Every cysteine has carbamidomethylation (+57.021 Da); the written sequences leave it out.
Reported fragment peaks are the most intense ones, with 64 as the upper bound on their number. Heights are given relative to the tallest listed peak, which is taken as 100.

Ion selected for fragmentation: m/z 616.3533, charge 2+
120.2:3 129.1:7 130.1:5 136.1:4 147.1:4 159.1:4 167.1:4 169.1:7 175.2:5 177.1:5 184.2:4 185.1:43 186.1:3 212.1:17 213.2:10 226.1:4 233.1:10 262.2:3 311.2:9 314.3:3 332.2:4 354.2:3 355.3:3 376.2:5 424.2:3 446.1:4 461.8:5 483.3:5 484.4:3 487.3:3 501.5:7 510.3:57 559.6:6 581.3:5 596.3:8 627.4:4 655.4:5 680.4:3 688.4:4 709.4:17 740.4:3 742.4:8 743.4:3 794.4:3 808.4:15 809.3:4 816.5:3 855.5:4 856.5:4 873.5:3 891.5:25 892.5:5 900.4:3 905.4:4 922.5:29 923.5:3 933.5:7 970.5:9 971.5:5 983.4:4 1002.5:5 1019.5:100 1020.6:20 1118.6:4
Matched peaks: {"129.1": "y1-H2O+", "147.1": "y1+", "185.1": "a2+", "332.2": "y3+", "424.2": "b4+", "461.8": "y8++", "483.3": "y4+", "510.3": "y9++", "596.3": "y5+", "709.4": "y6+", "808.4": "y7+", "809.3": "y7+ isotope", "900.4": "b8+", "905.4": "y8-NH3+", "922.5": "y8+", "923.5": "y8+ isotope", "1002.5": "y9-NH3+", "1019.5": "y9+", "1020.6": "y9+ isotope", "1118.6": "y10+"}
ID: IVPNVLLEQGK plus a sodium ion in place of a proton (+21.982 Da), site not determined
Certainty: very likely
Next best: nothing close
Measured neutral mass: 1230.692 Da

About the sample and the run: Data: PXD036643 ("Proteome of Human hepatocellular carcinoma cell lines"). Species: Homo sapiens. Peptides were produced with trypsin as the protease. Precursors were fragmented using HCD; instrument: Q Exactive HF. Fragment tolerance: 0.5 m/z.